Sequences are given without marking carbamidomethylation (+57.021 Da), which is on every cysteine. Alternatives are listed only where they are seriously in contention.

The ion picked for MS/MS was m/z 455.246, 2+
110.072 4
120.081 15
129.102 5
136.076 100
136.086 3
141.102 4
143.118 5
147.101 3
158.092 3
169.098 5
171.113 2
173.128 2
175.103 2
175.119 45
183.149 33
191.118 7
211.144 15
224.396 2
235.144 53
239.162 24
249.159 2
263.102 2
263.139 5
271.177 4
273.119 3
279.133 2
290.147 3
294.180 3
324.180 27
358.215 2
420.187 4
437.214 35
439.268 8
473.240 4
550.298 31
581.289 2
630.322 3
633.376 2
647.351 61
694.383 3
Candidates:
- VYPLFDR (prob. 0.99)
Calculated mass: 908.4756 Da | Intensity explained: 82% | Protein match: Cilia- and flagella-associated protein 206 (CHLRE_04g230340v5, A0A2K3DUY6) | Residues: 334-340 | Observed mass: 908.477 Da | Residues the ladder does not order: V1-Y2
Ions assigned:
imm. Y 136.08
y5 647.35
a2 235.14
y1 175.12
y3 437.21
int(PL-CO) 183.15
y4 550.30
y5(2+) 324.18
imm. F 120.08
int(PL) 211.14
b2 263.14
y3-NH3 420.19
int(PLFD) 473.24
y2 290.15
y1-NH3 158.09
y2-NH3 273.12
y5-NH3 630.32
int(PLF) 358.22
int(FD) 263.10

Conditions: Sampled organism(s): Chlamydomonas reinhardtii. The sample: strain: 21gr (CC-1690, mt+); genotype: wild type; material: cilia. The proteins underwent trypsin digestion. Instrument: Q Exactive HF (fragmentation by HCD).